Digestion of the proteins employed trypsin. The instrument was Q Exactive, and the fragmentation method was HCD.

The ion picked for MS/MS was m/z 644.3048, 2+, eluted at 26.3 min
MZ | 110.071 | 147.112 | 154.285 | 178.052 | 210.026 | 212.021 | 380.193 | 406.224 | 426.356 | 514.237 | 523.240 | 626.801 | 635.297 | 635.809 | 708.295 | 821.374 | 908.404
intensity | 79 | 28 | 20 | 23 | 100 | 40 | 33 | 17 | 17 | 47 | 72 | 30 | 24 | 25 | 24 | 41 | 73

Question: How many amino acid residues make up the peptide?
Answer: 11 residues long.

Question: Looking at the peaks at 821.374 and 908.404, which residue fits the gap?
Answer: Difference 87.030, in line with serine (S) (residue mass 87.032).

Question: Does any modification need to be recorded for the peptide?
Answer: Yes. Modification entry: carbamidomethylation on C7.

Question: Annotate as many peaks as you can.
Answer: y1 at 147.112 | y6 at 708.295 | y7 at 821.374 | y8 at 908.404 | y9^2 at 523.240 | b3 at 380.193 | y9-18^2 at 514.237 | prec-18^2 at 635.297 | H immonium at 110.071

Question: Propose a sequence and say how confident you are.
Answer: IEHSLNC[Carbamidomethyl]GTEK
Certainty: confident, 99%

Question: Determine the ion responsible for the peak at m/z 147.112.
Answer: The identity of the m/z 147.112 peak is y1: the last residue (K), charge 1+.